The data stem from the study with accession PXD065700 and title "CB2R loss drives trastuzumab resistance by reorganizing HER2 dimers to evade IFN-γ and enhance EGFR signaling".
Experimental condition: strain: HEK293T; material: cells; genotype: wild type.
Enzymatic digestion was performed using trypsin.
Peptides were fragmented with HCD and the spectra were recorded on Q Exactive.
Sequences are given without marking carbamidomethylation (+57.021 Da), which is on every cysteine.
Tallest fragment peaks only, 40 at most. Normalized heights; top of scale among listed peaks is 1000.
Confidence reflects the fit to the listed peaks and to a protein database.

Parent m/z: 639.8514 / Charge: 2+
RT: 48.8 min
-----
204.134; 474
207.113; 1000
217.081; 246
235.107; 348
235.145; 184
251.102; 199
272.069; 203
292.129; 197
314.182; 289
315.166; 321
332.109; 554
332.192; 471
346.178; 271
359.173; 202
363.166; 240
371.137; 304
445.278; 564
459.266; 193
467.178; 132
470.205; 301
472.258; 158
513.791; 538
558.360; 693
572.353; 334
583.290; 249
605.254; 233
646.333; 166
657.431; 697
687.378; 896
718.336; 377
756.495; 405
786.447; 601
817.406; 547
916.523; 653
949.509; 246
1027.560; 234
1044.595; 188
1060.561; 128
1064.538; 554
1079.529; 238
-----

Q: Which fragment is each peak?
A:
207.113,a2
657.431,y6
558.360,y5
916.523,y8
445.278,y4
204.134,y2
332.192,y3
756.495,y7
235.107,b2
315.166,y3-NH3
314.182,y3-H2O
363.166,b3
1027.560,y9-NH3
359.173,internal CVV
292.129,internal YQ
1044.595,y9
472.258,internal CVVL

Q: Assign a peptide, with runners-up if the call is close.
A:
- AYQCVVLLQGK (confidence 0.99)
Probable co-eluting peptide: SEDYVDIVQGR, charge 2, m/z 640.81; its peaks: b2 217.081, b3 332.109, y4 459.266, y5 572.353, y6 687.378, y7 786.447, y8 949.509, y9 1064.538